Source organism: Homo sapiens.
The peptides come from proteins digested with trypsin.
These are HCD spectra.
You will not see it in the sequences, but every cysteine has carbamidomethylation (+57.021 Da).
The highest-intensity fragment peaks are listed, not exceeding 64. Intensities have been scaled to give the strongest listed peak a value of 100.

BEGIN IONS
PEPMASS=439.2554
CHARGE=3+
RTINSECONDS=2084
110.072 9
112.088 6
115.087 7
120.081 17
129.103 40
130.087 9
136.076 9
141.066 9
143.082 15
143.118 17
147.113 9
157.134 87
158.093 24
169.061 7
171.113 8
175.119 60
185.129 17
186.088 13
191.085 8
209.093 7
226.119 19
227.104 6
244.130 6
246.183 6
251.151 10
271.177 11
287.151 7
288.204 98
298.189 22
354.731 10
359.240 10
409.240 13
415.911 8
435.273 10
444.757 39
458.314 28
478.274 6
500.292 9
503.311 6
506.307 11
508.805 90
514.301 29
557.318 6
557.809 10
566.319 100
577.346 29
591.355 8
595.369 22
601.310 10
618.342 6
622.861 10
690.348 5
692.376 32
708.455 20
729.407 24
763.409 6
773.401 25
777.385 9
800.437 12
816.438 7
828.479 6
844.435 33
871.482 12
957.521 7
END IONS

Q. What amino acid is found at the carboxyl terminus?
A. It is arginine (R).

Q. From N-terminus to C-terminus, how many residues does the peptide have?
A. 11 residues long.

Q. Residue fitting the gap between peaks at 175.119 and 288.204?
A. Taking the difference yields 113.085, in agreement with leucine or isoleucine (L/I), residue mass 113.084.

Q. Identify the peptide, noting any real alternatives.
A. ALDKAFRPELR
Confidence in the match: very strong, 99%
Not ruled out: none in contention

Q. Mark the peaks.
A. {"175.119": "y1+", "288.204": "y2+", "514.301": "y4+", "409.240": "y6++", "444.757": "y7++", "508.805": "y8++", "566.319": "y9++", "622.861": "y10++", "185.129": "b2+", "158.093": "y1-NH3+", "271.177": "y2-NH3+", "800.437": "y6-NH3+", "871.482": "y7-NH3+", "500.292": "y8-NH3++", "557.318": "y9-H2O++", "557.809": "y9-NH3++", "157.134": "a2+", "209.093": "internal PE-H2O", "227.104": "internal PE", "244.130": "internal DK", "503.311": "internal KAFR", "112.088": "immonium R-NH3", "120.081": "immonium F"}

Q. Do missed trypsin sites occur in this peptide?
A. The peptide has 1, after K4.